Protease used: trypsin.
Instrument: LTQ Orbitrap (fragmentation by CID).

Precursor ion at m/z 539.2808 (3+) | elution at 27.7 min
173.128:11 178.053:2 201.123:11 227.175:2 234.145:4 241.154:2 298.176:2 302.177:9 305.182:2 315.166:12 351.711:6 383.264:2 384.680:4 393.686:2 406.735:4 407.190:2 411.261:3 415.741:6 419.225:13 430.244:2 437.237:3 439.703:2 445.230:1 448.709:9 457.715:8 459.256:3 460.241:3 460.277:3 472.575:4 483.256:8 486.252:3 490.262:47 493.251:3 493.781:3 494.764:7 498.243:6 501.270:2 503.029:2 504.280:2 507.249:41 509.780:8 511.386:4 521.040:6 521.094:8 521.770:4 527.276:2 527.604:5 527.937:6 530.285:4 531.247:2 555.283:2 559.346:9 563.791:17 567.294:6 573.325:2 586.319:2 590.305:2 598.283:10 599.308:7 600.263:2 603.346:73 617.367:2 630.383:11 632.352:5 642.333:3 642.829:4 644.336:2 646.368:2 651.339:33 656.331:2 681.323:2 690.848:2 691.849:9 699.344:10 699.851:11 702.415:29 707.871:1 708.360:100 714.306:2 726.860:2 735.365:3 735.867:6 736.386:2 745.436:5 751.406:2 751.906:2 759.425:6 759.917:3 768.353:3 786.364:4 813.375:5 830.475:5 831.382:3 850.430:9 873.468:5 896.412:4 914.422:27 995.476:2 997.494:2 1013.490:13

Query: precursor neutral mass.
The calculation (m/z − 1.00728) × 3 returns 1614.821 Da.

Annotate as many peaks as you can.
a2 at 173.128, b2 at 201.123, y2 at 234.145, y6^2 at 302.177, y3 at 305.182, b3 at 315.166, y7^2 at 351.711, y8-H2O^2 at 406.735, y8^2 at 415.741, y4 at 419.225, y9^2 at 459.256, y14^3 at 472.575, b5 at 483.256, y5 at 490.262, y10-NH3^2 at 501.270, y10^2 at 509.780, y11^2 at 567.294, y6-NH3 at 586.319, b6 at 598.283, int. PADTSQ at 600.263, y6 at 603.346, y13-H2O^2 at 642.333, y13-NH3^2 at 642.829, y13^2 at 651.339, b7-H2O at 681.323, y14-NH3^2 at 699.851, y7 at 702.415, y14^2 at 708.360, b8-H2O at 768.353, b8 at 786.364, y8 at 830.475, b9-H2O at 896.412, b9 at 914.422, b10-H2O at 995.476, b10 at 1013.490

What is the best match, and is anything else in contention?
{"SINPADTSQVIANASK": "99%"}